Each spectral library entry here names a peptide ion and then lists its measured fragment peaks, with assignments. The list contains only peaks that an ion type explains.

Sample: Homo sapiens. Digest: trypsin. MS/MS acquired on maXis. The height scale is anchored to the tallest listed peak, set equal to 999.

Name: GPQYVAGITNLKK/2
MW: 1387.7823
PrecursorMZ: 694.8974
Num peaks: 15
275.2080 168 y2
283.1410 185 b3
446.2060 310 b4
484.3260 469 y4-H2O
603.3780 131 y5
609.3510 145 y11-NH3²⁺
616.3220 190 b6
773.4930 402 y7
826.5090 99 y8-H2O
844.5300 593 y8
943.6050 999 y9
1106.6550 588 y10
1217.6980 154 y11-NH3
1224.6860 846 b12-H2O
1331.7830 387 y12
Assignment confidence: 99%

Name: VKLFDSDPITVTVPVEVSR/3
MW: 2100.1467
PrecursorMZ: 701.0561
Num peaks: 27
326.1720 14 internal DPI
451.7370 22 b8²⁺
488.3240 23 b4
490.2610 29 y4
549.8050 22 b10-H2O²⁺
550.2980 45 b10-NH3²⁺
589.3320 40 y5
603.3550 19 b5
608.3420 43 b11²⁺
672.3650 19 b6-H2O
686.3830 999 y6
695.0610 16 parent-H2O³⁺
785.4480 105 y7
805.4100 21 b7
886.5080 120 y8
902.4660 15 b8
985.5640 49 y9
1015.5370 62 b9
1086.6110 21 y10
1088.6010 16 a10
1098.5900 33 b10-H2O
1116.5950 160 b10
1197.6460 66 b11-H2O
1298.6940 518 b12-H2O
1316.7080 132 b12
1397.7531 70 b13-H2O
1415.7960 19 b13
Assignment confidence: 99%

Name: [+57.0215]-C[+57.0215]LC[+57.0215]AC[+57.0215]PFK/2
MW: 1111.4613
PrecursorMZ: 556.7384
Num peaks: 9
303.1490 238 a2
331.1440 94 b2
391.2340 458 y3
392.1030 56 internal C[+57.0215]AC[+57.0215]
551.2660 190 y4
562.2130 65 b4
622.3010 319 y5
782.3330 999 y6
895.4140 246 y7
Assignment confidence: 90%